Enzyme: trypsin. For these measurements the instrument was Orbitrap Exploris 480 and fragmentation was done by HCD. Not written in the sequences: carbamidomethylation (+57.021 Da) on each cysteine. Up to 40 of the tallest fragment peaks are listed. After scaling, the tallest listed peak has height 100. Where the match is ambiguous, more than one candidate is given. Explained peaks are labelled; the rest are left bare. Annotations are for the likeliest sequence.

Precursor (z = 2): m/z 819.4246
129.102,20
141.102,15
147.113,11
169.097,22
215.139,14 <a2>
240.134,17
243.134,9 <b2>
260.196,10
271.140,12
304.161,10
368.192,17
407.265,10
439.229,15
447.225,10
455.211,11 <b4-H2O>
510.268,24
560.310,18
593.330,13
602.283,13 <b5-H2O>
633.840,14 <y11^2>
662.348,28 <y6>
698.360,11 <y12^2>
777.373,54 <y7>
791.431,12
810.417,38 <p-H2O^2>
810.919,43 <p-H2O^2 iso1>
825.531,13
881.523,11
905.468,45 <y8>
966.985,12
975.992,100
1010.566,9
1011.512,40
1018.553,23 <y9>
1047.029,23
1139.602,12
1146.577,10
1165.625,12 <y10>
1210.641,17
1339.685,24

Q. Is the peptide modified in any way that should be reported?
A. Yes - deamidation on N8.

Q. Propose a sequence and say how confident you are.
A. ELETFIKN[Deamidated]GIESTR, probability 99%

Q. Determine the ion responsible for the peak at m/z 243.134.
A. m/z 243.134 is due to b2, that is, the first 2 residues (EL), charge 1+.

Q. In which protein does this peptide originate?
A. TldD/PmbA family protein (DWZ32_17205, A0AB37M7E5, Bacteroides intestinalis), residues 77 to 90; the same sequence is also encoded elsewhere (other genes: 3).